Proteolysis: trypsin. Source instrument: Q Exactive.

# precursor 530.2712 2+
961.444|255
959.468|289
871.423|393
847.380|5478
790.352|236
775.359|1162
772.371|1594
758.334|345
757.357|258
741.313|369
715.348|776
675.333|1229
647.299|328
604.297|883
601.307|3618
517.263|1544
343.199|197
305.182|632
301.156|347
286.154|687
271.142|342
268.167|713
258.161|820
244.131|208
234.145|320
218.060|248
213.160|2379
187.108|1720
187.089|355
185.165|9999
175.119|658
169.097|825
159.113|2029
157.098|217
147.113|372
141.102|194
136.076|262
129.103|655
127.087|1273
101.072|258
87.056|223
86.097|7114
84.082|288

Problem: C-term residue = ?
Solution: Lysine, K.

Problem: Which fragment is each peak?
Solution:
y1 +K 147.113
y2 +S 234.145
y3 +A 305.182
y5 +PD 517.263
y6 +S 604.297
y7 +A 675.333
y8 +D 790.352
y9 +G 847.380
b2 +VI 213.160
y1-H2O 129.103
a2 185.165
immonium K-NH3 84.082
immonium L/I 86.097

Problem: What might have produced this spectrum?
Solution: VIGDASPDASK
Assignment confidence: 99%
Looks chimeric with: VSVGNPGSGQR, 2+, precursor 529.27. Ions: y1 175.119, b2 187.108, b4 343.199, y6 601.307, y7 715.348, y8 772.371